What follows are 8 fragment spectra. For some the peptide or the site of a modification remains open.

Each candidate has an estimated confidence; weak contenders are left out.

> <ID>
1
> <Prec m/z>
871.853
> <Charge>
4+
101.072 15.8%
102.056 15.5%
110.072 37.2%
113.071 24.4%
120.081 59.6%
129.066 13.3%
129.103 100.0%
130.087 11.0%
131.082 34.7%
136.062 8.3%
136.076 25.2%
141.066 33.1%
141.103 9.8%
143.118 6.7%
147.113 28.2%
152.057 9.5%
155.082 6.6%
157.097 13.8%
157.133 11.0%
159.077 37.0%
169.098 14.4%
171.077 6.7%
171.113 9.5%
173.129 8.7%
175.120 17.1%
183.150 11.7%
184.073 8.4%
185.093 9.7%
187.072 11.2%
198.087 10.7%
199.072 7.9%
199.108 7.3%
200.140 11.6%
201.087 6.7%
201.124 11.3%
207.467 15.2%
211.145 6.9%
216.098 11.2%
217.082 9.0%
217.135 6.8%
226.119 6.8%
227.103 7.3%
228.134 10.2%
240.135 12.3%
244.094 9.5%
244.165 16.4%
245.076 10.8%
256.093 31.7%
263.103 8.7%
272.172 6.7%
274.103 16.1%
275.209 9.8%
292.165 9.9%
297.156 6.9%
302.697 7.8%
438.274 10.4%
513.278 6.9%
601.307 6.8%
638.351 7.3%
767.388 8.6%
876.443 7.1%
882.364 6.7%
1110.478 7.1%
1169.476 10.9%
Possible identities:
#1 GTDASNLHDEEVGADEM[Oxidation]EFS[Phospho]DDEKEAEYKK - 0.85
#2 GTDAS[Phospho]NLHDEEVGADEM[Oxidation]EFSDDEKEAEYKK - 0.05
The doubt is over which residue is modified.
Labelled peaks (best match):
147.113,y1
275.209,y2
438.274,y3
638.351,y5
767.388,y6
159.077,b2
274.103,b3
1169.476,b11
129.103,y1-H2O
130.087,y1-NH3
141.066,b2-H2O
256.093,b3-H2O
131.082,a2
228.134,int(VGA)
244.094,int(GAD)
102.056,immonium E
110.072,immonium H
120.081,immonium F
136.076,immonium Y

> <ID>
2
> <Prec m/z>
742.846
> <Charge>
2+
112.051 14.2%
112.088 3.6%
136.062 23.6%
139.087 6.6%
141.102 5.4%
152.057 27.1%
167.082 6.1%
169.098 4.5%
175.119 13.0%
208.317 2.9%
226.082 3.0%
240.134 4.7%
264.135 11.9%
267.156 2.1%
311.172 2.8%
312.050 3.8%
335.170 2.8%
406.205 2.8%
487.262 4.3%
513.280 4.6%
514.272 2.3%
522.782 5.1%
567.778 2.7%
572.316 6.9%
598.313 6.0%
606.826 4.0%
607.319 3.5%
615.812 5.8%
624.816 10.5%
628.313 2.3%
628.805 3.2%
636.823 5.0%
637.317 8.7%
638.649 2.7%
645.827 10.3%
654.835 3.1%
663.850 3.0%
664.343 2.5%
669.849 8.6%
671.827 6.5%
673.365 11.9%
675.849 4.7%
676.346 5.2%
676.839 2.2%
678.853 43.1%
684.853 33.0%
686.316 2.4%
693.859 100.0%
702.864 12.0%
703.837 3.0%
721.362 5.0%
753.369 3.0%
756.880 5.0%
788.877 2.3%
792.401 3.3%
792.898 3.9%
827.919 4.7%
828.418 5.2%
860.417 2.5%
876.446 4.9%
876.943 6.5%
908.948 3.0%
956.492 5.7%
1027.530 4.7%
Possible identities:
#1 SSS[Phospho]VAGSRPGLSGSR - 0.70
#2 S[Phospho]SSVAGSRPGLSGSR - 0.25
The doubt is over which residue is modified.
Labelled peaks (best match):
175.119,y1
406.205,y4
673.365,y7
487.262,y10++
522.782,y11++
572.316,y12++
956.492,y10-NH3
1027.530,y11-NH3
514.272,y11-NH3++
606.826,y13-H3PO4++
693.859,parent-H3PO4++
112.088,immonium R-NH3

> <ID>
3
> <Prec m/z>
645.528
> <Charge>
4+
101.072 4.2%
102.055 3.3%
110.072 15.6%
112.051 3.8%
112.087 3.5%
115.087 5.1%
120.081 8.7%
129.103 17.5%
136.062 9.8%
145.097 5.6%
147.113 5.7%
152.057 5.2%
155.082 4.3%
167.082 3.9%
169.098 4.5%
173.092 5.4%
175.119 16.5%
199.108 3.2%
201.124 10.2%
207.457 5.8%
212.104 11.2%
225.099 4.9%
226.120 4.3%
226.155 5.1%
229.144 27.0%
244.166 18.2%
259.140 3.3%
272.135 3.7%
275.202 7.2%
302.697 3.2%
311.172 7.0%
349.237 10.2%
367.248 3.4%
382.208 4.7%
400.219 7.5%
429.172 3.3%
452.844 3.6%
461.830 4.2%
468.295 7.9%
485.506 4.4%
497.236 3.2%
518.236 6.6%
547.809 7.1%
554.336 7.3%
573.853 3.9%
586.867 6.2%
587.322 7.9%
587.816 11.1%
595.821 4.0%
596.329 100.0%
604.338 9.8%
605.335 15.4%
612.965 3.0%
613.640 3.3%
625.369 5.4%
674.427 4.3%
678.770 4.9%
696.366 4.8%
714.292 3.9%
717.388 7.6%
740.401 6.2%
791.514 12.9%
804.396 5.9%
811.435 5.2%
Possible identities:
#1 HSSDKGS[Phospho]THS[Phospho]AQAAATAADAPNVPK - 0.25
#2 HSS[Phospho]DKGSTHS[Phospho]AQAAATAADAPNVPK - 0.20
#3 HSSDKGST[Phospho]HS[Phospho]AQAAATAADAPNVPK - 0.15
#4 HSS[Phospho]DKGS[Phospho]THSAQAAATAADAPNVPK - 0.10
The doubt is over which residue is modified.
Labelled peaks (best match):
147.113,y1
244.166,y2
229.144,y4++
554.336,y5
625.369,y6
740.401,y7
811.435,y8
225.099,b2
461.830,b12+++
485.506,b13+++
129.103,y1-H2O
226.155,y2-H2O
678.770,b13-H3PO4++
714.292,b14-H3PO4++
311.172,int(PNV)
382.208,int(APNV)
101.072,immonium Q
110.072,immonium H

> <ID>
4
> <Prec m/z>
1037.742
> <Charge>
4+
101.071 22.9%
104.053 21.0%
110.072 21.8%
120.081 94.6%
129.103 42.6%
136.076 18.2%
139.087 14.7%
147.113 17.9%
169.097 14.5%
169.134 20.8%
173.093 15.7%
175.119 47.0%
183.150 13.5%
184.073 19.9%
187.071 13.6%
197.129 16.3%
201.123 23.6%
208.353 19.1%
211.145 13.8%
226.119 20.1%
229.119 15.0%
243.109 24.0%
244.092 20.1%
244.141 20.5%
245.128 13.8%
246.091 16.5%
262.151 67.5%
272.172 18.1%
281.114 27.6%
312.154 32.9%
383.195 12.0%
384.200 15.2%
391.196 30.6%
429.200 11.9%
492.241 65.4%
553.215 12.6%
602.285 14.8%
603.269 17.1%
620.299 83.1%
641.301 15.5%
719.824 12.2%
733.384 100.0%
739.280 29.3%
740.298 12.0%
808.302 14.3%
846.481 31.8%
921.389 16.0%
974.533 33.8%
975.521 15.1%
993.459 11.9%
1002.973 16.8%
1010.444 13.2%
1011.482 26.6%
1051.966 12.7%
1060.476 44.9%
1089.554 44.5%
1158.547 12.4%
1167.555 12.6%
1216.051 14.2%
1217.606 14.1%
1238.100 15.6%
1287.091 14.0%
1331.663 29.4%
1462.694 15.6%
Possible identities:
#1 RSS[Phospho]AAADSIANSNINTTHLDPVDAAIMNQDQIIQTESR - 0.80
#2 RS[Phospho]SAAADSIANSNINTTHLDPVDAAIMNQDQIIQTESR - 0.15
The doubt is over which residue is modified.
Labelled peaks (best match):
175.119,y1
262.151,y2
391.196,y3
492.241,y4
620.299,y5
733.384,y6
846.481,y7
974.533,y8
1089.554,y9
1217.606,y10
1331.663,y11
1462.694,y12
244.141,b2
553.215,b5
739.280,b7
1010.444,b10
719.824,b14++
1002.973,b19++
1060.476,b20++
1158.547,b22++
1216.051,b23++
1287.091,b25++
245.128,y2-NH3
602.285,y5-H2O
603.269,y5-NH3
384.200,b4-H3PO4
641.301,b7-H3PO4
808.302,b8-H2O
921.389,b9-H2O
1011.482,b20-H3PO4++
1051.966,b20-NH3++
1238.100,b25-H3PO4++
169.134,int(PV-CO)
187.071,int(AD)
197.129,int(PV)
201.123,int(SI)
229.119,int(LD)
243.109,int(NQ)
244.092,int(QD)
246.091,int(MN)
312.154,int(DPV)
383.195,int(PVDA)
101.071,immonium Q
104.053,immonium M
110.072,immonium H

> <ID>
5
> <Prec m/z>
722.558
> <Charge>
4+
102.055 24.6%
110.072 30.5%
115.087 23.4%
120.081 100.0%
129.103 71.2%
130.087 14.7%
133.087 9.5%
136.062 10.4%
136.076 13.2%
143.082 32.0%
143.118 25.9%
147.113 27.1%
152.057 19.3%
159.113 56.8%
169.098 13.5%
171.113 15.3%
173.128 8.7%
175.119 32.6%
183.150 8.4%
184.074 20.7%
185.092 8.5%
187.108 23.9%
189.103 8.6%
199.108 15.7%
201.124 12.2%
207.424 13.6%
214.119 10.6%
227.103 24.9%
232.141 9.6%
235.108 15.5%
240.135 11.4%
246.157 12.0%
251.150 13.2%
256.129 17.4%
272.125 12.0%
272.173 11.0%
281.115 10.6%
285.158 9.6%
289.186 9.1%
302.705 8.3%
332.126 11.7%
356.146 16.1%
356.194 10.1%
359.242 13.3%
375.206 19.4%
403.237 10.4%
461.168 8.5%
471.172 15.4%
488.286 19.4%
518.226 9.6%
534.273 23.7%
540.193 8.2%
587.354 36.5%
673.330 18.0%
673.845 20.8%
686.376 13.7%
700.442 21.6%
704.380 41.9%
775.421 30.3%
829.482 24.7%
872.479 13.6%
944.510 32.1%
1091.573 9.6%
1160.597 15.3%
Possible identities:
#1 AAEMKDEEEIS[Phospho]EPEEDSIAGIMNAAK - 0.65
#2 AAEMKDEEEISEPEEDS[Phospho]IAGIMNAAK - 0.25
The doubt is over which residue is modified.
Labelled peaks (best match):
147.113,y1
289.186,y3
403.237,y4
534.273,y5
704.380,y7
775.421,y8
143.082,b2
272.125,b3
129.103,y1-H2O
130.087,y1-NH3
201.124,y2-NH3
115.087,a2
102.055,immonium E

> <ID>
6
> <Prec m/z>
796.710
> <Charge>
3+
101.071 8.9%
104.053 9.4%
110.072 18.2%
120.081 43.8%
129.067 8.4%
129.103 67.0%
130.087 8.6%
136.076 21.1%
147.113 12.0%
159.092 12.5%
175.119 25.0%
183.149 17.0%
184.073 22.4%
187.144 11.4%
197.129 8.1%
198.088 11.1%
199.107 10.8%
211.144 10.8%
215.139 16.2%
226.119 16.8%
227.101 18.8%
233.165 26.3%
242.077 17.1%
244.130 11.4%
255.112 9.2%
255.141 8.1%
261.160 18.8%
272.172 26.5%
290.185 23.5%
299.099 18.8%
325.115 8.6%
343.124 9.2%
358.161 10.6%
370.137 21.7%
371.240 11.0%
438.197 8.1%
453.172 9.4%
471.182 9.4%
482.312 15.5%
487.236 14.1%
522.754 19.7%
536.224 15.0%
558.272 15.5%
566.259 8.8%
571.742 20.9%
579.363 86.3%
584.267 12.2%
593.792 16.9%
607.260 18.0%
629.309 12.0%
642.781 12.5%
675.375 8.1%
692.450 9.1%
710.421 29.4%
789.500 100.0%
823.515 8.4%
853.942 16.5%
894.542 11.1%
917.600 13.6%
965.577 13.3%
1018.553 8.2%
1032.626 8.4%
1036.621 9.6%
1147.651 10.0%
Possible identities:
#1 AGS[Phospho]GDTLLEDAMDDKPLPPIPR - 0.85
#2 AGSGDT[Phospho]LLEDAMDDKPLPPIPR - 0.10
The doubt is over which residue is modified.
Labelled peaks (best match):
175.119,y1
272.172,y2
482.312,y4
579.363,y5
290.185,y5++
692.450,y6
789.500,y7
917.600,y8
1032.626,y9
1147.651,y10
675.375,y12++
853.942,y15++
129.067,b2
255.141,y2-NH3
198.088,b3-H3PO4
255.112,b4-H3PO4
370.137,b5-H3PO4
471.182,b6-H3PO4
584.267,b7-H3PO4
101.071,a2
358.161,int(LED)
104.053,immonium M

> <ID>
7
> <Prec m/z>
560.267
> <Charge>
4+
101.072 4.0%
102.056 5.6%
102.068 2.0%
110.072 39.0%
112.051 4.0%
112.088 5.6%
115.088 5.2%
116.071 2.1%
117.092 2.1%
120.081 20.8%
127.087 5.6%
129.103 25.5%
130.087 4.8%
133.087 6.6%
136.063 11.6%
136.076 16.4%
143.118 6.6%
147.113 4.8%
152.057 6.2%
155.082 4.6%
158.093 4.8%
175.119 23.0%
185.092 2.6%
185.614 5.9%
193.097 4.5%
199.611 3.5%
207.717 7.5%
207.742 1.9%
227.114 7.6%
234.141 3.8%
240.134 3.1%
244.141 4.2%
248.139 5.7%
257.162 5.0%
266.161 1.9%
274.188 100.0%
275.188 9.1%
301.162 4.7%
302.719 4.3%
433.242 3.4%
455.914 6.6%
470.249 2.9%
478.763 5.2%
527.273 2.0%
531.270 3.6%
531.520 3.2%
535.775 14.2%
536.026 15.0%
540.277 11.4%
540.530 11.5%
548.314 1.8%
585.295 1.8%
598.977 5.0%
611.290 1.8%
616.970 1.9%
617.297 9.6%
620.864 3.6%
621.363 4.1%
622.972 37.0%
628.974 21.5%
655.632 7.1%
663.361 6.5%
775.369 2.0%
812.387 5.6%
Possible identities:
#1 SRGPPPAHRPSRS[Phospho]QEEDVR - 0.55
#2 SRGPPPAHRPS[Phospho]RSQEEDVR - 0.45
The doubt is over which residue is modified.
Labelled peaks (best match):
175.119,y1
274.188,y2
775.369,y6
244.141,b2
301.162,b3
199.611,b4++
248.139,b5++
663.361,b7
478.763,b9++
617.297,b16+++
655.632,b17+++
158.093,y1-NH3
257.162,y2-NH3
227.114,b2-NH3
470.249,b9-NH3++
535.775,parent-H3PO4++++
127.087,int(GP-CO)
155.082,int(GP)
185.092,int(PS)
101.072,immonium Q
102.056,immonium E
110.072,immonium H
112.088,immonium R-NH3
536.026,parent-H3PO4++++ 13C

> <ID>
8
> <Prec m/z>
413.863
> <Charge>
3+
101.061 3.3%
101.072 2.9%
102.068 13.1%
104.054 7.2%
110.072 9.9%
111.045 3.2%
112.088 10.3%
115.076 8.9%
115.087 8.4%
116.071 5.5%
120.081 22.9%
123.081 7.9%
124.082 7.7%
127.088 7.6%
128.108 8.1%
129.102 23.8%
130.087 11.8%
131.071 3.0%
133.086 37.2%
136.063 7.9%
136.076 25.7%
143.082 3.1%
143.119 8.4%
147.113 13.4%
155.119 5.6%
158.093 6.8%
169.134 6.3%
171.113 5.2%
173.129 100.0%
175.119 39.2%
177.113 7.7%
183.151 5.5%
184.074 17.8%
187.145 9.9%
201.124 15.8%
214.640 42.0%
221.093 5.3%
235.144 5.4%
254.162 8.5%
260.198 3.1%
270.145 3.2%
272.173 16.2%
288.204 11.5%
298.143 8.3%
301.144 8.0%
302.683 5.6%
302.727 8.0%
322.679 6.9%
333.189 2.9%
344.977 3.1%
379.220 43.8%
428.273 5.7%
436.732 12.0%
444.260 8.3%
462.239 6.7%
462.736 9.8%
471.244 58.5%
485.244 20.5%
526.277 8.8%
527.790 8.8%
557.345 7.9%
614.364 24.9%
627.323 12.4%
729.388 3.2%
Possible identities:
#1 SLS[Phospho]DLTDRPR - 0.99
Labelled peaks:
175.119,y1
272.173,y2
428.273,y3
214.640,y3++
322.679,y5++
379.220,y6++
436.732,y7++
201.124,b2
158.093,y1-NH3
254.162,y2-H2O
526.277,y4-NH3
627.323,y5-NH3
471.244,y8-H3PO4++
527.790,y9-H3PO4++
270.145,b3-H3PO4
173.129,a2
112.088,immonium R-NH3

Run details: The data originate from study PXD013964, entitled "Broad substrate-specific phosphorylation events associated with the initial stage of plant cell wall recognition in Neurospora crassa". The sample was prepared from Neurospora crassa. The peptides come from proteins digested with trypsin. Instrument: Q Exactive.